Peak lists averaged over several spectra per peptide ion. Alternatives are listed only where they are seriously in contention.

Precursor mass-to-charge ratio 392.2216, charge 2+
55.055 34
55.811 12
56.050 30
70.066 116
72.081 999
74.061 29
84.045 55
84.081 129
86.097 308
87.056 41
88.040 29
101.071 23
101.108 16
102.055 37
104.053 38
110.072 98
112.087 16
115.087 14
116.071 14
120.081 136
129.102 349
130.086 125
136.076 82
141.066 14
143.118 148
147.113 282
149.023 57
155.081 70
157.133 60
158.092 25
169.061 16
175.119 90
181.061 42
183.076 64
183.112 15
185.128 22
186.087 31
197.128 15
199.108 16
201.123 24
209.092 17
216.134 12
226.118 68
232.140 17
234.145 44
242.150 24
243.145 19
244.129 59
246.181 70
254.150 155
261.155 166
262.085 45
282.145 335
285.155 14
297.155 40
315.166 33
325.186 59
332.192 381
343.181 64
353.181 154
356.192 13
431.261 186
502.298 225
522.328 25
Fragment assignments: imm. V 72.081; y_3 332.192; y_1-H2O 129.102; b_3 282.145; y_1 147.113; y_5 502.298; y_4 431.261; y_2 261.155; a_3 254.150; b_4 353.181; imm. K-NH3 84.081; y_1-NH3 130.086; a_2 155.081; b_2 183.076; a_4 325.186; y_2-NH3 244.129; a_1 84.045; imm. N 87.056; y_3-NH3 315.166; int(AN) 186.087; int(AN-CO) 158.092; int(AVA) 242.150; y_2-H2O 243.145; imm. K 101.108; int(VAN) 285.155; int(AVAN) 356.192; y_4++ 216.134
Assignment: Q(pyro)AVAVANK (confident)
Molecular formula: C34H58N10O11
Theoretical neutral mass: 782.4287 Da
Intensity explained: 68%
Bond coverage: 6 of 7

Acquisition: organism=Escherichia coli. MS2 fragmentation method: HCD.